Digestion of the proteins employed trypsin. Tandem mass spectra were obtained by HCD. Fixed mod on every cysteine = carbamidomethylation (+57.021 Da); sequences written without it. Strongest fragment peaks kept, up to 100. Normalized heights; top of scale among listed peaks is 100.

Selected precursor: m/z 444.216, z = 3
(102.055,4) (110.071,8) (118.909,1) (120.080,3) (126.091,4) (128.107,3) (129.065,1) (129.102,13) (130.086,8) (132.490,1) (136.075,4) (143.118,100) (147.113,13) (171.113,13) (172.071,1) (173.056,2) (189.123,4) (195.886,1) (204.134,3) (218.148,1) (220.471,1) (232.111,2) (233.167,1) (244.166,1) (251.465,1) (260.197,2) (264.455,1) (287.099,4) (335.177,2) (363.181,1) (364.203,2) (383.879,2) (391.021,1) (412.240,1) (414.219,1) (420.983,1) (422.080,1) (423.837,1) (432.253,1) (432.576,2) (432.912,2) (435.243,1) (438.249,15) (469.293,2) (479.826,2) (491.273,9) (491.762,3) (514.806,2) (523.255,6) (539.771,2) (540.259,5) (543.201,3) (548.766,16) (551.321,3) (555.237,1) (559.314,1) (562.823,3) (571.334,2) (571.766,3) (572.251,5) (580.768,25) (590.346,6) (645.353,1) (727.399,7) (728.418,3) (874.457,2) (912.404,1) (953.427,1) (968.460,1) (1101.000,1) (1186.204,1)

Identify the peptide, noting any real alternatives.
GIDGNM[Oxidation]HVRMGK
Match confidence: 99%
Lower-ranked matches: -

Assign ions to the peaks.
147.113 y1; 204.134 y2; 335.177 y3; 491.273 y4; 590.346 y5; 727.399 y6; 364.203 y6^2; 523.255 y9^2; 580.768 y10^2; 171.113 b2; 129.102 y1-H2O; 130.086 y1-NH3; 548.766 y10-CH4SO^2; 571.766 y10-H2O^2; 572.251 y10-NH3^2; 143.118 a2; 172.071 internal GN; 173.056 internal DG; 287.099 internal DGN; 110.071 imm H